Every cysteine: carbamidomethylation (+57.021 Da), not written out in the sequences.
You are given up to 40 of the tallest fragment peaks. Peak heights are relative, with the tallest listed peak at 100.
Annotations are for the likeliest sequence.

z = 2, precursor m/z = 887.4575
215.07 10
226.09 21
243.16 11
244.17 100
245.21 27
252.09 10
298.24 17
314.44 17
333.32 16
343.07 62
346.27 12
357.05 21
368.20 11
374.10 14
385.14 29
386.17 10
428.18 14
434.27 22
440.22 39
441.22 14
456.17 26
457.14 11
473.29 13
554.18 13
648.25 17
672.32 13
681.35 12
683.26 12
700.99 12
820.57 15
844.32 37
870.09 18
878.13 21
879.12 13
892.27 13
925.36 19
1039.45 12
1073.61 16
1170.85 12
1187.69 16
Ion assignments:
y3 333.32
y4 434.27
y6 648.25
y8 844.32
y10 1073.61
y11 1187.69
b2 215.07
b3 343.07
b4 456.17
y2-H2O 244.17
b6-H2O 683.26
a4 428.18
b4 iso1 457.14
Proposed peptides: {"VDQIMNTQPVTITADK": "99%"}
Modified residues: none
Molecular formula: C75H128N20O27S
Theoretical neutral mass: 1772.8978 Da
Precursor error: +1.5 ppm
Explained intensity: 45%
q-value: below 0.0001
From protein: Choline transport ATP-binding protein OpuBA (opuBA, Q45460)
Measured neutral mass: 1772.900 Da
Order not shown by the fragments: V1-D2, T7-Q8, P9-V10, T11-I12, A14-K16

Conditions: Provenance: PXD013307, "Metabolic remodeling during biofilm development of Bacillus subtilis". Organism(s): Bacillus subtilis subsp. subtilis NCIB 3610 = ATCC 6051 = DSM 10. Recorded for this sample: strain: NCIB 3610; material: pellicle biofilm cells; time: 28 h. Digest: trypsin. MS/MS fragmentation: HCD. Fragment m/z values are accurate only to about 0.5.